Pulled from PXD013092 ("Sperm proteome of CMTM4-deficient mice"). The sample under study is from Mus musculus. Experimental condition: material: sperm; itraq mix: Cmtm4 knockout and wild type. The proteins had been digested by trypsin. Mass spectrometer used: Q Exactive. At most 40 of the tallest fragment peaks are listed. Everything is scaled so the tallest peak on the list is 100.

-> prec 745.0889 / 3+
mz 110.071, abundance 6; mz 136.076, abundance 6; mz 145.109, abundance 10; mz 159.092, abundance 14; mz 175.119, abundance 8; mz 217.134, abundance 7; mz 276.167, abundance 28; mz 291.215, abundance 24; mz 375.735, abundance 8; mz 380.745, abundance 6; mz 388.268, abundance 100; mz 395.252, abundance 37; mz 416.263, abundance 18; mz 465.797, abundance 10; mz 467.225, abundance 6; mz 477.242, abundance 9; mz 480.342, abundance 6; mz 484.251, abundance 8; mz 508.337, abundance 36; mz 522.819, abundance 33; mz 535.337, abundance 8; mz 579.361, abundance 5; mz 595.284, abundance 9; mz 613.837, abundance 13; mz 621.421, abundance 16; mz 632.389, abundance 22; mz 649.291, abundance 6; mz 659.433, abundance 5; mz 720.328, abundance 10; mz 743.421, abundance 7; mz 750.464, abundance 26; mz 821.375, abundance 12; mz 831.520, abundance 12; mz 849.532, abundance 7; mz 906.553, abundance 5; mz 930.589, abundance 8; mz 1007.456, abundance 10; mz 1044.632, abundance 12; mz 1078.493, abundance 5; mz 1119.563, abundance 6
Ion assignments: 110.071 -> immonium H | 145.109 -> cleaved tag | 291.215 -> y(1) | 375.735 -> b(5)^2+ | 388.268 -> y(2) | 395.252 -> b(2) | 416.263 -> b(6)-H2O^2+ | 467.225 -> int PPTGN | 480.342 -> a(3) | 508.337 -> b(3) | 535.337 -> y(3) | 595.284 -> int PPTGNQ | 613.837 -> y(10)^2+ | 621.421 -> b(4) | 632.389 -> y(4) | 743.421 -> y(5)-NH3 | 750.464 -> b(5) | 831.520 -> b(6)-H2O | 849.532 -> b(6) | 906.553 -> b(7)
Proposed peptides:
* (itraq4)-LHIIEVGTPPTGNQPFPK(itraq4) (confidence 0.99)
Chemical formula: C98[13C]6H165N25[15N]2O27 | Monoisotopic mass: 2232.2510 Da | Mass error: -2.8 ppm | Share of listed intensity explained: 64% | Measured neutral mass: 2232.245 Da | Order not fixed by the main ion series: L1-H2, P9-Q14